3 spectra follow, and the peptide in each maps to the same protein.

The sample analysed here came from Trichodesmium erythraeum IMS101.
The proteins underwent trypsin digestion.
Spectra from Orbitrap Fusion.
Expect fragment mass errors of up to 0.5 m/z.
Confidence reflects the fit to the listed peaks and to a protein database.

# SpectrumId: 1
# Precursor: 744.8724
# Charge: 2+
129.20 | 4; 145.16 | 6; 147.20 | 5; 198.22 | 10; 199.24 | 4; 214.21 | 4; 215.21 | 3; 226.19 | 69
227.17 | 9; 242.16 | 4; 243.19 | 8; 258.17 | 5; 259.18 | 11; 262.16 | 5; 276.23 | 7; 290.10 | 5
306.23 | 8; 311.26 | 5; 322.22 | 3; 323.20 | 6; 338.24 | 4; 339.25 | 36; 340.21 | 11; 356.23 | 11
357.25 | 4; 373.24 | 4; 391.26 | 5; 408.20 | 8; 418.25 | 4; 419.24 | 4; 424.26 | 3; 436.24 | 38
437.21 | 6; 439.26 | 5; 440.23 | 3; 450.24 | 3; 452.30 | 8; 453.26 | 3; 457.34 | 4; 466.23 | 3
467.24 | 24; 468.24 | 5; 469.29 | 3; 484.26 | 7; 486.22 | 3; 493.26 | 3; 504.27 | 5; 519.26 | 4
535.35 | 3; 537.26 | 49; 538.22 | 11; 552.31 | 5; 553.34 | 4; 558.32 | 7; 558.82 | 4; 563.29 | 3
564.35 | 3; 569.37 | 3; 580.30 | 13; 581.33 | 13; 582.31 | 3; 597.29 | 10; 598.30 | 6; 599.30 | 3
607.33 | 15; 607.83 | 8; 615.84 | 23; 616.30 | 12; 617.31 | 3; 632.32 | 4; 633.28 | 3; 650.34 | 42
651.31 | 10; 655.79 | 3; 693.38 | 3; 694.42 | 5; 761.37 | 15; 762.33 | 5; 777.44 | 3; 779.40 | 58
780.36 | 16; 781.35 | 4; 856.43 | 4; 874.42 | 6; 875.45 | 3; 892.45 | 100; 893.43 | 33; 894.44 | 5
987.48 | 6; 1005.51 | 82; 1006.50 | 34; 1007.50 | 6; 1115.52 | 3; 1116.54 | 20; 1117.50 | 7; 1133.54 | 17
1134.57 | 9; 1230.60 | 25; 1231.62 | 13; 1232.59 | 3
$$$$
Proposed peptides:
1. SGNPQILELTC(+57.02)EK, 0.99
Labelled peaks:
892.45,y7
1005.51,y8
779.40,y6
537.26,y4
650.34,y5
436.24,y3
339.25,b4-NH3
1006.50,y8 iso1
893.43,y7 iso1
1230.60,y10
467.24,b5-NH3
615.84,y10^2+
1116.54,y9-NH3
1133.54,y9
780.36,y6 iso1
761.37,y6-H2O
1231.62,y10 iso1
580.30,b6-NH3
538.22,y4 iso1
259.18,b3
356.23,b4
651.31,y5 iso1
597.29,b6
1134.57,y9 iso1
484.26,b5
1117.50,y9-NH3 iso1
276.23,y2
437.21,y3 iso1
874.42,y7-H2O
145.16,b2
987.48,y8-H2O
468.24,b5-NH3 iso1
258.17,y2-H2O
147.20,y1
129.20,y1-H2O
419.24,y3-NH3
519.26,y4-H2O
632.32,y5-H2O
242.16,b3-NH3
418.25,y3-H2O
338.24,b4-H2O
1115.52,y9-H2O
693.38,b7-NH3
569.37,a6
466.23,b5-H2O

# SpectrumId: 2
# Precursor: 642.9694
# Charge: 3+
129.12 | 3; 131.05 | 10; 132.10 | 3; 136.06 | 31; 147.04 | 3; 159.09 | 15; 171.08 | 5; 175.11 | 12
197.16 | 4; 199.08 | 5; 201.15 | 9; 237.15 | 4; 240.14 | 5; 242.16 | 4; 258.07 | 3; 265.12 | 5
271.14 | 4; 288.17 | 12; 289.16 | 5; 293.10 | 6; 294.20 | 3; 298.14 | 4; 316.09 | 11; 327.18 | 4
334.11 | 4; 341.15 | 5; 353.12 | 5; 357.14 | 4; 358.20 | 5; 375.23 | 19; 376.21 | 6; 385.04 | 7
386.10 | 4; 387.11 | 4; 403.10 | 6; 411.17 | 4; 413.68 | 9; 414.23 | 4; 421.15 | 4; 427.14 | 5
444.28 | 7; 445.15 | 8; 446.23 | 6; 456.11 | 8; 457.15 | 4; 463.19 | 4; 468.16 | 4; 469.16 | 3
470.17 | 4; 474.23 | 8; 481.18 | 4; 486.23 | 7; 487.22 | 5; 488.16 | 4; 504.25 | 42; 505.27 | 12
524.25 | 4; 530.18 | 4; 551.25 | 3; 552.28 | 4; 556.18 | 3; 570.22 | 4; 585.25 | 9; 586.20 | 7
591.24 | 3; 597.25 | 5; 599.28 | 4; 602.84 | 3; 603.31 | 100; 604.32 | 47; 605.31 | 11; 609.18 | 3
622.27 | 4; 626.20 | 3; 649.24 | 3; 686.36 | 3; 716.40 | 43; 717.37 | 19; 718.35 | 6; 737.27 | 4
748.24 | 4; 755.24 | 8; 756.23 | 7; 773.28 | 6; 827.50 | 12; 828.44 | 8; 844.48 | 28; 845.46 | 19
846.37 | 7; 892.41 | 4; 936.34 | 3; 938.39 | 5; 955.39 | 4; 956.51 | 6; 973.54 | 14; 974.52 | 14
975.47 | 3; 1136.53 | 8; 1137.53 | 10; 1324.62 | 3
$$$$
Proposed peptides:
1. SAEDAESTYEQIVESIR, 0.99
Labelled peaks:
603.31,y5
604.32,y5 iso1
716.40,y6
504.25,y4
136.06,imm. Y
844.48,y7
375.23,y3
717.37,y6 iso1
845.46,y7 iso1
159.09,b2
973.54,y8
505.27,y4 iso1
175.11,y1
827.50,y7-NH3
288.17,y2
131.05,a2
585.25,b6-H2O
828.44,y7-NH3 iso1
474.23,b5
1136.53,y9
486.23,y4-H2O
773.28,b8-H2O
403.10,b4
376.21,y3 iso1
358.20,y3-NH3
936.34,b9-H2O

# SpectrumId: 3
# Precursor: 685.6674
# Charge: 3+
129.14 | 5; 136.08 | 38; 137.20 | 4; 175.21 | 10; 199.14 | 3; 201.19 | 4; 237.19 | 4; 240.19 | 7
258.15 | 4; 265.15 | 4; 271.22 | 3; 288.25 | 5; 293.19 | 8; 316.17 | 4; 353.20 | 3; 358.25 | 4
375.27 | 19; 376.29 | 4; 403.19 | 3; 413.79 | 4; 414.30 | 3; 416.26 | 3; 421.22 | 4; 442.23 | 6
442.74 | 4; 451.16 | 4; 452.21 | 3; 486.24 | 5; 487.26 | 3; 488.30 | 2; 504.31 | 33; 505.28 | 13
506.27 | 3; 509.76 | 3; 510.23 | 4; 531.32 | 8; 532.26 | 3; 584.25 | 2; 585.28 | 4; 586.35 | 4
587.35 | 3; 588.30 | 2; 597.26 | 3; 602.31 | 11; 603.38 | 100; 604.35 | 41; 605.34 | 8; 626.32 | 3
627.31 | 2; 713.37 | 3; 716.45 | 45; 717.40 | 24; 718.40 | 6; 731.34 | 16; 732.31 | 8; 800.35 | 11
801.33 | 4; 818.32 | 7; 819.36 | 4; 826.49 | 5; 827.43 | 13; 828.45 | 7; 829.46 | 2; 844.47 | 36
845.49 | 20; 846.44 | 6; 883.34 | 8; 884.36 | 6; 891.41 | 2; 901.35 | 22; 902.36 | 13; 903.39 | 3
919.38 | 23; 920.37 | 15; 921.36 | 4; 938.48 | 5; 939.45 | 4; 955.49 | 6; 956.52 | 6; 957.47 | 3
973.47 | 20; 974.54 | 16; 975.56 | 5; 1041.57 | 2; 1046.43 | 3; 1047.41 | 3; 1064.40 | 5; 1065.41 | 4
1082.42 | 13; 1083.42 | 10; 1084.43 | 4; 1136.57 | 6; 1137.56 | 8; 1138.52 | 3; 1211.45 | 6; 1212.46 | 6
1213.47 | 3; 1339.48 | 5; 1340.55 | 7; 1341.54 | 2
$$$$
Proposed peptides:
1. KSAEDAESTYEQIVESIR, 0.99
Labelled peaks:
603.38,y5
716.45,y6
604.35,y5 iso1
136.08,imm. Y
844.47,y7
504.31,y4
717.40,y6 iso1
919.38,b9
901.35,b9-H2O
845.49,y7 iso1
973.47,y8
375.27,y3
731.34,b7
902.36,b9-H2O iso1
827.43,y7-NH3
1082.42,b10
505.28,y4 iso1
800.35,b8-H2O
602.31,b6
175.21,y1
1083.42,b10 iso1
732.31,b7 iso1
531.32,b5
828.45,y7-NH3 iso1
818.32,b8
1136.57,y9
1211.45,b11
956.52,y8-NH3
1212.46,b11 iso1
288.25,y2
826.49,y7-H2O
376.29,y3 iso1
358.25,y3-NH3
819.36,b8 iso1
713.37,b7-H2O
957.47,y8-NH3 iso1
271.22,y2-NH3
532.26,b5 iso1
416.26,b4
199.14,b2-NH3
584.25,b6-H2O

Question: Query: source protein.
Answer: UPF0367 protein Tery_1229 (Tery_1229, Q116J4).

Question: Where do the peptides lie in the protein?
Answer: KSAEDAESTYEQIVESIR (20-37), SAEDAESTYEQIVESIR (21-37), SGNPQILELTCEK (38-50).

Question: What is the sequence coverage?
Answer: Residue count: 31 covered of 88 total (35%).